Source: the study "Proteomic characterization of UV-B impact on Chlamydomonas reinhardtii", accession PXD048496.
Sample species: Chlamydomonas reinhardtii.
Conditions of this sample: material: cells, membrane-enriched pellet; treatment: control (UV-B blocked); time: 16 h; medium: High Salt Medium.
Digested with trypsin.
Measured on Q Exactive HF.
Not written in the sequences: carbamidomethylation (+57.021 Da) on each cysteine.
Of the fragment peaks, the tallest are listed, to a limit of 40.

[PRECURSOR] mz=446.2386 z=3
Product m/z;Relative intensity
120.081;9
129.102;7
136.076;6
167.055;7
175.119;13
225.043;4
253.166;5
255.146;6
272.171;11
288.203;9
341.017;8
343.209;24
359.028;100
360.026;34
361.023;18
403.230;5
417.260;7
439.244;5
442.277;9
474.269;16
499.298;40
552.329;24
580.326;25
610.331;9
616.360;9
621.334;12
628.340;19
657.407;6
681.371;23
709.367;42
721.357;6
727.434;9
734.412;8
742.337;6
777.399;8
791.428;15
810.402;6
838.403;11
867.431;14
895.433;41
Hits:
- LRFYEEGVAPR [99%]
Precursor mass error: +0.3 ppm
Bond coverage: 8 of 10
From protein: Nucleolar protein 56 (CHLRE_12g525200v5, A0A2K3D4E7)
Protein positions: 407-417
Species: Chlamydomonas reinhardtii
Neutral mass: 1335.694 Da
Matched peaks:
b5	709.37
b7	895.43
y5	499.30
b4	580.33
y3	343.21
a4	552.33
a5	681.37
y6	628.34
a7	867.43
y1	175.12
y2	272.17
b6	838.40
y4	442.28
immonium F	120.08
y6-H2O	610.33
b3	417.26
y2-NH3	255.15
immonium Y	136.08
b2-NH3	253.17